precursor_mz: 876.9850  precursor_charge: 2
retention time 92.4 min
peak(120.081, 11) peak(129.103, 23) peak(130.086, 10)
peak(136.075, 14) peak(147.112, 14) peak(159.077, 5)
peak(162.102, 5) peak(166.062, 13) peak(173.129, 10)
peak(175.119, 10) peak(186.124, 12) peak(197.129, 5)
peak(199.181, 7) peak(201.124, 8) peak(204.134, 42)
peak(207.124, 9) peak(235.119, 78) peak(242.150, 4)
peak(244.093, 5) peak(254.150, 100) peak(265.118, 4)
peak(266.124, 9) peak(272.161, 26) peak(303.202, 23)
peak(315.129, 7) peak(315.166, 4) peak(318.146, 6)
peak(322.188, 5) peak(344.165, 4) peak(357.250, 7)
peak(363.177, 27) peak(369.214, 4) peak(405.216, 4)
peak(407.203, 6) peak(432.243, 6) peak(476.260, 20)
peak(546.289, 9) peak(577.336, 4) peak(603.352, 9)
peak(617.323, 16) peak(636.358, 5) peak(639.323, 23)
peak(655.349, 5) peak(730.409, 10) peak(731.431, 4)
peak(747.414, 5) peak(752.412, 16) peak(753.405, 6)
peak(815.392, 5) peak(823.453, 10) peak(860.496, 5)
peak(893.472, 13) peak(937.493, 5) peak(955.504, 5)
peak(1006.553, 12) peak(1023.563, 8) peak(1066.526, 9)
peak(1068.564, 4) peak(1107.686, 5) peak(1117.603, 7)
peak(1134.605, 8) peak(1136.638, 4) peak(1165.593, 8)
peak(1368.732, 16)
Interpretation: ASLIPHQLYIANEVGK - 0.99
Chemical formula: C80H129N21O23 | Calculated monoisotopic mass: 1751.9570 Da | Precursor error: -0.9 ppm | Explained intensity: 78% | Bond coverage: 13 of 15 | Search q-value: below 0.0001 | Protein match: RNA polymerase-associated protein RapA (rapA, B4F2H6) | Location: 151-166 | Protein's organism: Proteus mirabilis | Residues the ladder does not order: A1-S2, P5-H6
Peak assignments: 254.150 b3-H2O+, 235.119 internal-PH, 204.134 y2+, 363.177 internal-PHQ, 272.161 b3+, 129.103 y1-H2O+, 303.202 y3+, 639.323 internal-PHQLY, 476.260 internal-IPHQ, 1368.732 y12+, 752.412 internal-PHQLYI, 617.323 y6+, 147.112 y1+, 136.075 imm Y, 893.472 y8+, 186.124 y2-H2O+, 1006.553 y9+, 130.086 y1-NH3+, 173.129 internal-SL-CO, 730.409 y7+, 546.289 y5+, 266.124 internal-HQ, 207.124 internal-PH-CO, 1023.563 b9+, 1134.605 y10+, 201.124 internal-SL, 1117.603 y10-NH3+, 315.129 internal-ANE, 432.243 y4+, 747.414 b7+, 159.077 b2+, 860.496 b8+, 244.093 internal-NE, 242.150 internal-QL, 405.216 internal-QLY, 1136.638 b10+

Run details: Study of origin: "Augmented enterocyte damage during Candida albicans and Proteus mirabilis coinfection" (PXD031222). The study's record names Candida albicans and Proteus mirabilis HI4320. Sample conditions: strain: HI4320; medium: KBM cell culture medium; treatment: none (unconditioned medium); time: 5 h. The digesting enzyme was trypsin. The instrument was Q Exactive HF.